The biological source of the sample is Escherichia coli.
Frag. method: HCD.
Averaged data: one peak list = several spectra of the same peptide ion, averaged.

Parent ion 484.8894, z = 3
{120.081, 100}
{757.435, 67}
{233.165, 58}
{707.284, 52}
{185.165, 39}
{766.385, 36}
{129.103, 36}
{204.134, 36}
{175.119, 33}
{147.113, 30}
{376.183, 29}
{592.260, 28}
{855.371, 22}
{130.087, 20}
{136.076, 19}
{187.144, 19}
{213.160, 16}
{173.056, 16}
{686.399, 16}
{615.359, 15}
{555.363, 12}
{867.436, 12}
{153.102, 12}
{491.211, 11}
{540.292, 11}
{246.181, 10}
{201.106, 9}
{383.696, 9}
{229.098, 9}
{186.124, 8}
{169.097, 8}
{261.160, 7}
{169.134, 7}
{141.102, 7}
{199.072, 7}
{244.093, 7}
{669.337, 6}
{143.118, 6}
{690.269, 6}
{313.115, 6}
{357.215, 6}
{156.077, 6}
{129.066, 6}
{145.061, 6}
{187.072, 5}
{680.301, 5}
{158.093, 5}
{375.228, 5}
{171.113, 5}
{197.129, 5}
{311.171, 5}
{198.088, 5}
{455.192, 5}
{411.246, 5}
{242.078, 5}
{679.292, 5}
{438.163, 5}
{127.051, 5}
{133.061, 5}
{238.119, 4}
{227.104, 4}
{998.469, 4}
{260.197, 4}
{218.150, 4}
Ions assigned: 145.061 a_2 | 158.093 y_1-NH3 | 173.056 b_2 | 175.119 y_1 | 244.093 b_3 | 383.696 y_6(2+) | 411.246 y_3 | 438.163 b_5-NH3 | 455.192 b_5 | 540.292 y_4 | 669.337 y_5 | 766.385 y_6 | 867.436 y_7 | 998.469 y_8
Interpretation: N[Deamidated]GANPMTPEEVHR
ID confidence: 0.99
Other possibilities: none close
Modifications: deamidation on N1; Formula: C59H93N19O22S; Share of listed intensity explained: 16%; Backbone bonds with an ion: 9 of 12; Order not shown by the fragments: N1-G2, N4-P5, V11-H12